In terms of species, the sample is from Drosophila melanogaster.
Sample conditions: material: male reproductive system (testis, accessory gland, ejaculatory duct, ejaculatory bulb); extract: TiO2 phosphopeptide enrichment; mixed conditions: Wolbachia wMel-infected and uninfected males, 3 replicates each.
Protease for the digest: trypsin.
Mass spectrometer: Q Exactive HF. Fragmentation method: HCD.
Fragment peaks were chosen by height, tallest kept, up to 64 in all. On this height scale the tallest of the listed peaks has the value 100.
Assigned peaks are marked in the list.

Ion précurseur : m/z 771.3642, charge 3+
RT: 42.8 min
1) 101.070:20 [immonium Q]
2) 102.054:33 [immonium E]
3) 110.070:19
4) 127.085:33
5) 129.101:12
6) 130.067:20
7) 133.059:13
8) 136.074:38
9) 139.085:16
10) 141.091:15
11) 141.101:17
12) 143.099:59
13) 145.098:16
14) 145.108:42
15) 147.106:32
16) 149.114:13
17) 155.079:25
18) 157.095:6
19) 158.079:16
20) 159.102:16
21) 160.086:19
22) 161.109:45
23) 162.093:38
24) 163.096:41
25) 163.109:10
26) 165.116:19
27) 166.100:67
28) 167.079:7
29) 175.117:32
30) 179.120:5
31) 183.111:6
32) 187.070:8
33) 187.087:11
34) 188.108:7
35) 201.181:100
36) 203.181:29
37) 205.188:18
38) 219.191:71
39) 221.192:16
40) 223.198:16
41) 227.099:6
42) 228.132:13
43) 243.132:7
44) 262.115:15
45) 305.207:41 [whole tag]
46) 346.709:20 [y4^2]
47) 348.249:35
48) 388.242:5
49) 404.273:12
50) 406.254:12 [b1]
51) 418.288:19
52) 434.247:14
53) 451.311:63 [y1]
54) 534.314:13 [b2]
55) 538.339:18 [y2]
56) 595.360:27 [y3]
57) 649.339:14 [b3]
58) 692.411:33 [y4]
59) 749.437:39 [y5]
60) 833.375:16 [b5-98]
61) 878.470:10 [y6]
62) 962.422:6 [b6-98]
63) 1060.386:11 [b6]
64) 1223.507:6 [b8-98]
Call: [+304.2054]-TQDS[+79.9663]DEFNLEGPGSK[+304.2054]
How sure: very likely, 90%
Elemental formula: C81[13C]14H151N24[15N]2O38P
Theoretical neutral mass: 2311.0831 Da
Error: -5.3 ppm
Explained intensity: 26%
Cleavages seen: 10 of 14
Protein's organism: Drosophila melanogaster
Measured neutral mass: 2311.071 Da
Order not fixed by the main ion series: S4-E6, F7-L9